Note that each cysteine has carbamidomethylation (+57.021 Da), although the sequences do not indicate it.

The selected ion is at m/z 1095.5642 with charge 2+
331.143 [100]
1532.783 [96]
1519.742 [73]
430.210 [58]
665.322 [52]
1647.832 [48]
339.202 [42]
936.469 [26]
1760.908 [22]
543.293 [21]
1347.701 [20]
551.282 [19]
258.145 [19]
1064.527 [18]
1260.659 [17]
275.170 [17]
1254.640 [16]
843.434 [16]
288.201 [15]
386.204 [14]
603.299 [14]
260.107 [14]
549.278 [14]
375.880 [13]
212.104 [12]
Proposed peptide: AVCVLKGDSPVQGTINFEQK
Certainty: 0.99
Mods: only the fixed ones | Elemental formula: C95H156N26O31S | Monoisotopic mass: 2189.1151 Da | Backbone bonds with an ion: 11 of 19 | Source protein: Superoxide dismutase [Cu-Zn] (SOD1, Q8HXQ0) | Taxon: Macaca mulatta | Neutral mass: 2189.114 Da | Residues whose order the peaks leave open: A1-C3, G7-D8, P10-V11, G13-I15, F17-E18, Q19-K20
Labelled peaks:
258.145,y2-NH3
260.107,int(VC)
275.170,y2
331.143,b3
386.204,y3-H2O
430.210,b4
543.293,b5
551.282,y4
665.322,y5
843.434,b8
936.469,y8
1064.527,y9
1254.640,b12
1260.659,y11
1347.701,y12
1519.742,y14
1647.832,y15
1760.908,y16

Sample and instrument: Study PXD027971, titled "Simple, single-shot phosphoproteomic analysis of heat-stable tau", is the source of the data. Species listed for the study: Macaca mulatta and Rattus norvegicus. Proteolytic enzyme: trypsin. For these measurements the instrument was Q Exactive.